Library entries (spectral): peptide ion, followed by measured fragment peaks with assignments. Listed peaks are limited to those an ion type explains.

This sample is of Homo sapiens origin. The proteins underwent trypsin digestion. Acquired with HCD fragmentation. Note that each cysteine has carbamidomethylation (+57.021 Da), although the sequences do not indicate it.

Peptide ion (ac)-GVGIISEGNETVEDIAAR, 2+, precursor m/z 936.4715
> 102.055 <2> immonium E
> 158.092 <1> y1-NH3
> 171.112 <4> a2
> 175.118 <12> y1
> 199.107 <20> b2
> 201.123 <3> int. IS
> 217.081 <2> int. SE
> 246.155 <7> y2
> 256.128 <100> b3
> 270.180 <1> int. VGI
> 317.192 <12> y3
> 341.217 <18> a4
> 369.212 <47> b4
> 430.276 <18> y4
> 482.298 <7> b5
> 545.300 <7> y5
> 674.345 <7> y6
> 773.412 <4> y7
> 874.463 <8> y8
> 1157.546 <1> y11-NH3
> 1174.567 <19> y11
> 1303.611 <7> y12
> 1390.643 <24> y13
> 1503.724 <10> y14
Estimated probability: 99%

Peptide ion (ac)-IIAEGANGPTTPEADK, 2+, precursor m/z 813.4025
> 102.055 <25> immonium E
> 129.102 <53> y1-H2O
> 130.086 <18> y1-NH3
> 147.113 <25> y1
> 157.134 <9> int. IA-CO
> 185.128 <21> int. IA
> 201.088 <21> int. AE
> 227.102 <8> int. PE
> 258.108 <24> int. AEG
> 262.140 <18> y2
> 269.186 <100> b2
> 298.140 <9> int. PEA
> 314.171 <11> int. IAE
> 333.178 <20> y3
> 340.223 <52> b3
> 413.166 <10> int. PEAD
> 469.266 <11> b4
> 526.282 <22> b5
> 559.272 <93> y5
> 660.314 <10> y6
> 858.414 <18> y8
> 915.432 <21> y9
> 1029.474 <9> y10
> 1157.534 <23> y12
Estimated probability: 99%